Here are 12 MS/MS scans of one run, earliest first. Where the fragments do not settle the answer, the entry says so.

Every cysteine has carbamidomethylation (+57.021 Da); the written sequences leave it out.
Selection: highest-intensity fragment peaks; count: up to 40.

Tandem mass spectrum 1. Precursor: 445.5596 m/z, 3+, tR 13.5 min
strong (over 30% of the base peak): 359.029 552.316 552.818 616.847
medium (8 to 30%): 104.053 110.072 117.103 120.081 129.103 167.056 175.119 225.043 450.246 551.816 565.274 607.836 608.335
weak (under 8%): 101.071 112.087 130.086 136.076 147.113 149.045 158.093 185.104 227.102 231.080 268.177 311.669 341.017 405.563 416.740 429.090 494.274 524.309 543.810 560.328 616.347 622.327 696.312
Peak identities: 175.119 = y1, 450.246 = y3, 565.274 = y4, 696.312 = y5, 158.093 = y1-NH3, 268.177 = b2-NH3, 494.274 = b4-NH3, 622.327 = b5-NH3, 311.669 = b5-NH3 2+, 101.071 = Imm-Q, 104.053 = Imm-M, 112.087 = Imm-R-NH3, 120.081 = Imm-F
Suggested sequence: KRPEQMDFQR
Certainty: fairly confident
Next best: none in contention
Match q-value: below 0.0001

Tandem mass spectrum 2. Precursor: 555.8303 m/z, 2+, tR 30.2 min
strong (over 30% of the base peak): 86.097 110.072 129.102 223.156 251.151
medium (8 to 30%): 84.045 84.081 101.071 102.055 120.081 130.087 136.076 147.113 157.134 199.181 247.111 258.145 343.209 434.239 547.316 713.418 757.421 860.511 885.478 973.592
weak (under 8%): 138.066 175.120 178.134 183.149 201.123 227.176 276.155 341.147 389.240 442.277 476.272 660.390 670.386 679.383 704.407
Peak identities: 147.113 = y1, 276.155 = y2, 389.240 = y3, 476.272 = y4, 660.390 = y6, 860.511 = y8, 973.592 = y9, 251.151 = b2, 129.102 = y1-H2O, 130.087 = y1-NH3, 258.145 = y2-H2O, 704.407 = b7-H2O, 223.156 = a2, 201.123 = internal-TV, 84.045 = Imm-E-H2O, 84.081 = Imm-K-NH3, 86.097 = Imm-L/I, 102.055 = Imm-E, 110.072 = Imm-H
Suggested sequence: HLTVIASLEK
Certainty: confident
Next best: none in contention
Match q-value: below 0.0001

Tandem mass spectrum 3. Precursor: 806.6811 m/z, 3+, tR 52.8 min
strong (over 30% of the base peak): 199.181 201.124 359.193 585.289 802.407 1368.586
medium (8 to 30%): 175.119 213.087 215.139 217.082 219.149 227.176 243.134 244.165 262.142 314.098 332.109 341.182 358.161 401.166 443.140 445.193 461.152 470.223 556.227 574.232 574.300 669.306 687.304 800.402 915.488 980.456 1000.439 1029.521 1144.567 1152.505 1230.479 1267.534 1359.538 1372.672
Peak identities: 262.142 = y2, 359.193 = y3, 585.289 = y5, 1000.439 = y8, 1359.538 = y11, 227.176 = b2, 800.402 = b7, 341.182 = y3-H2O, 470.223 = y4-H2O, 669.306 = b6-H2O, 199.181 = a2, 213.087 = internal-PD, 215.139 = internal-IE-CO, 217.082 = internal-SE, 243.134 = internal-IE, 314.098 = internal-EDS-H2O, 332.109 = internal-EDS, 358.161 = internal-IED, 445.193 = internal-IEDS, 461.152 = internal-EDSE
Suggested sequence: IIEDSEIMQEDDDNWPEPDK
Certainty: fairly confident
Next best: none in contention
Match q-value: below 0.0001

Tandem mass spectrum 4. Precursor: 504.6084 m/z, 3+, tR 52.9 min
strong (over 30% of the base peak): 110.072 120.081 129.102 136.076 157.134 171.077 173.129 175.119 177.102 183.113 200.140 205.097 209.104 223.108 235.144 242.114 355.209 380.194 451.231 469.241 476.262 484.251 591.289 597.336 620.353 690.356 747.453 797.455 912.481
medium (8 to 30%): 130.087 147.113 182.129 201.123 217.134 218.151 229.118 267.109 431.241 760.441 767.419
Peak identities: 147.113 = y1, 218.151 = y2, 355.209 = y3, 484.251 = y4, 597.336 = y5, 797.455 = y7, 912.481 = y8, 129.102 = y1-H2O, 130.087 = y1-NH3, 201.123 = y2-NH3, 469.241 = b5-H2O, 200.140 = a2, 380.194 = internal-LEH, 451.231 = internal-LEHA, 110.072 = Imm-H
Suggested sequence: QVTSALDSLLEHAK
Certainty: confident
Next best: none in contention
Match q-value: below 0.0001

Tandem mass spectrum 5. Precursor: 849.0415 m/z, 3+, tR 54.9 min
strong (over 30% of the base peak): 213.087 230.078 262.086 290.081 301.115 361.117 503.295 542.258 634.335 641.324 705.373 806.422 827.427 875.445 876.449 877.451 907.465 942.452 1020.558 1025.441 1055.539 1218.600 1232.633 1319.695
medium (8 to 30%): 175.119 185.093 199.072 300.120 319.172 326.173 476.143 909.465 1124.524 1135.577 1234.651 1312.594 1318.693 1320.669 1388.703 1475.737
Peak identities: 542.258 = y4, 641.324 = y5, 827.427 = y7, 942.452 = y8, 1055.539 = y9, 1218.600 = y10, 1388.703 = y12, 1475.737 = y13, 290.081 = b2, 361.117 = b3, 476.143 = b4, 262.086 = a2
Suggested sequence: CEADSTDGSFSGIYIDSVVHEEK
Certainty: confident
Next best: none in contention
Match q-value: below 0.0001
Likely interfering peptide: NDANPATHGFVTSPDITTAMAISGR (3+), giving 175.119 = y1, 230.078 = b2, 301.115 = b3, 319.172 = y3, 503.295 = y5, 634.335 = y6, 705.373 = y7, 806.422 = y8, 907.465 = y9, 1025.441 = b10, 1135.577 = y11, 1232.633 = y12, 1312.594 = b13

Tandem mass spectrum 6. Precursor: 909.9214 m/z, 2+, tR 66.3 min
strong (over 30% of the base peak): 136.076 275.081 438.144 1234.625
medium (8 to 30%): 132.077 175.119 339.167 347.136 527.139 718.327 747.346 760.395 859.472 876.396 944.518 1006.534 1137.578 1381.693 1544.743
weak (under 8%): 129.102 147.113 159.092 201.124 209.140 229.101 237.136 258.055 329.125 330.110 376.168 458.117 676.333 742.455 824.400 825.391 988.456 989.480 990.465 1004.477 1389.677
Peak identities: 175.119 = y1, 760.395 = y7, 859.472 = y8, 1006.534 = y9, 1137.578 = y10, 1234.625 = y11, 1381.693 = y12, 1544.743 = y13, 275.081 = b2, 438.144 = b3, 258.055 = b2-NH3, 229.101 = internal-PM, 376.168 = internal-FPM, 136.076 = Imm-Y
Suggested sequence: NCYFPMFVSNAALER
Certainty: confident
Next best: none in contention
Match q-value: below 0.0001

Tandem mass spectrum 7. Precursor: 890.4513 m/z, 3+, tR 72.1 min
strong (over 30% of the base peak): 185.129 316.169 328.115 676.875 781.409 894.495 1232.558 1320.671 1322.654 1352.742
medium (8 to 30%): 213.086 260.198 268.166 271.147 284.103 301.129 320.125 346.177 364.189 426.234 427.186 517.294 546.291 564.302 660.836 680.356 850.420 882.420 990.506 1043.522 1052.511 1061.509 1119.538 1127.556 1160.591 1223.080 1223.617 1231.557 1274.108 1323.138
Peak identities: 260.198 = y2, 517.294 = y4, 680.356 = y5, 781.409 = y6, 894.495 = y7, 1223.617 = y10, 1320.671 = y11, 660.836 = y11 2+, 364.189 = b3, 564.302 = b5, 346.177 = b3-H2O, 546.291 = b5-H2O, 328.115 = internal-PDD, 426.234 = internal-PTNL, 427.186 = internal-VPDD
Suggested sequence: LSYVTPTNLTCVPDDVLTYEQIK
Certainty: fairly confident
Next best: none in contention
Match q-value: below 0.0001

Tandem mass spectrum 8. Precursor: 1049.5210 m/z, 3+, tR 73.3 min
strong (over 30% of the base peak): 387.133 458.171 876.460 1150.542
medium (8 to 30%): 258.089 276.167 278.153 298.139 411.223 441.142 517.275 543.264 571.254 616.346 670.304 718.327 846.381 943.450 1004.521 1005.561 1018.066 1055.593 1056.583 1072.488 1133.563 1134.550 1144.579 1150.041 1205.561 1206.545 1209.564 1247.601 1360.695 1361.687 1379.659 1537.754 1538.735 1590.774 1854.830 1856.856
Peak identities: 517.275 = y4, 616.346 = y5, 876.460 = y7, 1004.521 = y8, 1133.563 = y9, 1247.601 = y10, 1360.695 = y11, 1590.774 = y13, 1538.735 = b14-H2O, 670.304 = internal-PTDLEN, 1361.687 = y11 13C
Suggested sequence: VVTSNPTDLENISWTELNEQPYVNLDR
Certainty: fairly confident
Next best: none in contention
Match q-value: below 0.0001
Likely interfering peptide: CPEALFQPSFLGMESAGIHETSYNSIMK (3+), giving 278.153 = y2, 387.133 = b3, 458.171 = b4, 571.254 = b5, 718.327 = b6, 846.381 = b7, 1209.564 = y10, 1379.659 = y12

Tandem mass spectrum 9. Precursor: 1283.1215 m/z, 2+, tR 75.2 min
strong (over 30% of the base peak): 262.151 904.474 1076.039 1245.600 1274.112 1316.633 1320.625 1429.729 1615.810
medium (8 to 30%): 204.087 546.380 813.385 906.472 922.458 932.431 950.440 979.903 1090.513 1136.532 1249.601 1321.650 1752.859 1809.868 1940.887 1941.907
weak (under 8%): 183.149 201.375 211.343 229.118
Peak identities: 262.151 = y2, 904.474 = y8, 1245.600 = y11, 1316.633 = y12, 1429.729 = y13, 1615.810 = y14, 1752.859 = y15, 1809.868 = y16, 1940.887 = y17, 1076.039 = y19 2+, 813.385 = b8, 950.440 = b9, 1136.532 = b10, 1249.601 = b11, 1320.625 = b12, 932.431 = b9-H2O, 1274.112 = p-H2O 2+, 229.118 = internal-VE
Suggested sequence: EGVEPIMGHWLAPEDLATELDSR
Certainty: fairly confident
Next best: none in contention
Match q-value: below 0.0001

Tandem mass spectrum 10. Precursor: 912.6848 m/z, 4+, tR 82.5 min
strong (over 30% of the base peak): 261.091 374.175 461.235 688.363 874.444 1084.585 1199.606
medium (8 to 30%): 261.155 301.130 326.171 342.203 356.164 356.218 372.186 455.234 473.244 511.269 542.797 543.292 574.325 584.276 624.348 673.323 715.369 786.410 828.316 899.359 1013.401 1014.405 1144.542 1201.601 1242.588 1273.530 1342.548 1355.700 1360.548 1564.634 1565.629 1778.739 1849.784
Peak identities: 261.155 = y2, 461.235 = y4, 574.325 = y5, 688.363 = y6, 874.444 = y7, 1084.585 = y9, 542.797 = y9 2+, 1199.606 = y10, 1355.700 = y12, 261.091 = b2, 374.175 = b3, 473.244 = b4, 715.369 = b6, 786.410 = b7, 372.186 = y3-H2O, 356.164 = b3-H2O, 455.234 = b4-H2O, 584.276 = b5-H2O, 301.130 = internal-WN, 326.171 = internal-DPI, 342.203 = internal-LVE, 511.269 = internal-PIWN, 624.348 = internal-PIWNI
Suggested sequence: EMLVELAPEDAYDHAGGPYSFGVDPIWNIAENK
Certainty: fairly confident
Next best: none in contention
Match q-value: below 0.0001

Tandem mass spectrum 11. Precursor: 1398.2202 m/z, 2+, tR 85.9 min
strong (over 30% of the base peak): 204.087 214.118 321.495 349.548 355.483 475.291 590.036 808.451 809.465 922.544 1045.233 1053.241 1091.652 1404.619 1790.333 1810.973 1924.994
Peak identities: 475.291 = y4, 808.451 = y7, 1091.652 = y10, 1924.994 = y19, 214.118 = b2
Suggested sequence: NVLETQSVDGGSTSDTIGLISFVQSLK
Certainty: tentative
Next best: none in contention

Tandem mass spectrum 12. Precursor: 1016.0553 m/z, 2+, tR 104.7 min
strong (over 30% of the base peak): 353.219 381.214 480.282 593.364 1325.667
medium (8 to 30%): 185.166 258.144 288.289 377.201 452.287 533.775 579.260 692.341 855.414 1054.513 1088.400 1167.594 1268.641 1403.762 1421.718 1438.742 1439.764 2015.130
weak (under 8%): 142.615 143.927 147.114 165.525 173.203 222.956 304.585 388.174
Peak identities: 147.114 = y1, 377.201 = y3, 579.260 = y5, 692.341 = y6, 855.414 = y7, 1054.513 = y9, 1167.594 = y10, 1268.641 = y11, 1325.667 = y12, 1438.742 = y13, 381.214 = b4, 480.282 = b5, 593.364 = b6, 258.144 = y2-H2O, 1421.718 = y13-NH3, 353.219 = a4, 452.287 = a5
Suggested sequence: [Gln->pyro-Glu]-QGLVVLLGTLAQYIDSTEK
Certainty: confident
Next best: none in contention
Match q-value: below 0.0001

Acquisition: The proteins had been digested by trypsin. For these spectra the fragmentation method was HCD.